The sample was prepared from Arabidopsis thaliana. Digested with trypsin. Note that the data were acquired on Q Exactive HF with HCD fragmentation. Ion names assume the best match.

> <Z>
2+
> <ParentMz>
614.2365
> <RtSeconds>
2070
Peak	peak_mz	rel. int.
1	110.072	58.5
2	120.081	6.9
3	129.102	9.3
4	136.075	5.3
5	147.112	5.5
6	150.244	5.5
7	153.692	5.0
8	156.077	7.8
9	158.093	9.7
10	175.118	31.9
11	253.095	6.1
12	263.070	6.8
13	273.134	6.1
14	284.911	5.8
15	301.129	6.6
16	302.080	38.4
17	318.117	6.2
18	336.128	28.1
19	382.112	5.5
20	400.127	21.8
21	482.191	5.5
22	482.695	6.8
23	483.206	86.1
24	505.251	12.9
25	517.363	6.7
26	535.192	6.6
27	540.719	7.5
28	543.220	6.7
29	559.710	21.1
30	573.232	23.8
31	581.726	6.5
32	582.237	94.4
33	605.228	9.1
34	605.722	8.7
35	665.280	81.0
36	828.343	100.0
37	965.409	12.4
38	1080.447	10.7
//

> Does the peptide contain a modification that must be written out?
Yes; oxidation on M1 and carbamidomethylation on C5.

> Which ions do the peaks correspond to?
175.118 y1 | 505.251 y4 | 665.280 y5 | 828.343 y6 | 965.409 y7 | 483.206 y7++ | 540.719 y8++ | 263.070 b2 | 400.127 b3 | 158.093 y1-NH3 | 336.128 b3-CH4SO | 382.112 b3-H2O | 582.237 prec-CH4SO++ | 605.228 prec-H2O++ | 605.722 prec-NH3++ | 253.095 int(DH) | 273.134 int(HY-CO) | 301.129 int(HY) | 110.072 imm(H) | 136.075 imm(Y)

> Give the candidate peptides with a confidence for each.
M(ox)DHYC(cam)SGWR (confidence 0.99)

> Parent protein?
Protein arginine methyltransferase NDUFAF7 (F13M7.11, Q9MAT8), residues 408 to 416 (other genes whose proteins hold it: 2).

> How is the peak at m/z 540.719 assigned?
m/z 540.719 = y8++; the last 8 residues (DHYCSGWR), charge 2+.

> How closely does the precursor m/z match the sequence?
The deviation from the calculated m/z of 614.2371 is -1.0 ppm.

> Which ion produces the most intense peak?
You are looking at y6 at m/z 828.343, which corresponds to the last 6 residues (YCSGWR), charge 1+.